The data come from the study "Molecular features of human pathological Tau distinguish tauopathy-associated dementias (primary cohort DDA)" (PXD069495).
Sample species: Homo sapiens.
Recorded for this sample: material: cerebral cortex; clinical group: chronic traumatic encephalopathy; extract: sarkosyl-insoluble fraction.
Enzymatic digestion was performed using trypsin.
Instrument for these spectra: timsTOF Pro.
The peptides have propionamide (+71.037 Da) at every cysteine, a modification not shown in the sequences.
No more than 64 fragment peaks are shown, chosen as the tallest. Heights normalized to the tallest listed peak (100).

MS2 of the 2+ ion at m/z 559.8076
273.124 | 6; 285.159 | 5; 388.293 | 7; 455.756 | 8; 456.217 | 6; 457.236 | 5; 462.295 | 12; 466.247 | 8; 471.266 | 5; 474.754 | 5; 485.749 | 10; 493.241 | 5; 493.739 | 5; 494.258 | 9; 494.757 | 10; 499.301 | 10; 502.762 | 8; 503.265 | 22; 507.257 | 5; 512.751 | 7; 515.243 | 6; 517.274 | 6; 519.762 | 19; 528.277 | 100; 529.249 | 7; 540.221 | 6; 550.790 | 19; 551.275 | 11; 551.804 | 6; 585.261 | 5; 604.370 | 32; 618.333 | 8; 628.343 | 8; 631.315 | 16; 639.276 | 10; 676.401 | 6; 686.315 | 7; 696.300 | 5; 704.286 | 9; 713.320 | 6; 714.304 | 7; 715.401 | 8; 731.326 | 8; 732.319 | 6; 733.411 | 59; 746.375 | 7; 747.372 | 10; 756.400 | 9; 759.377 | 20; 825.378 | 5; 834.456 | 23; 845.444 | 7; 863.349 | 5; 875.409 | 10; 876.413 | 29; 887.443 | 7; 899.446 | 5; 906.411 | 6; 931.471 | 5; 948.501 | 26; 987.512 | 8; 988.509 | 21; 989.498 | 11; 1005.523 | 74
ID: IGNTESELKK [firm]
Modified residues: none
Chemical formula: C47H83N13O18
Calculated monoisotopic mass: 1117.5979 Da
Error: +2.5 ppm
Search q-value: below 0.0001
From protein: Ganglioside-induced differentiation-associated protein 1 (GDAP1, Q8TB36)
Position in protein: 164-173
Peptide ends: one end was not made by the enzyme
Fragment matches: {"b3": 285.16, "y3": 388.29, "y8-NH3++": 466.25, "y8++": 474.75, "y9-H2O++": 494.26, "y9-NH3++": 494.76, "y9++": 503.27, "b5": 515.24, "y5": 604.37, "b7-H2O": 713.32, "b7-NH3": 714.30, "y6-H2O": 715.40, "b7": 731.33, "y6": 733.41, "y7": 834.46, "y8-NH3": 931.47, "y8": 948.50, "y9-H2O": 987.51, "y9": 1005.52}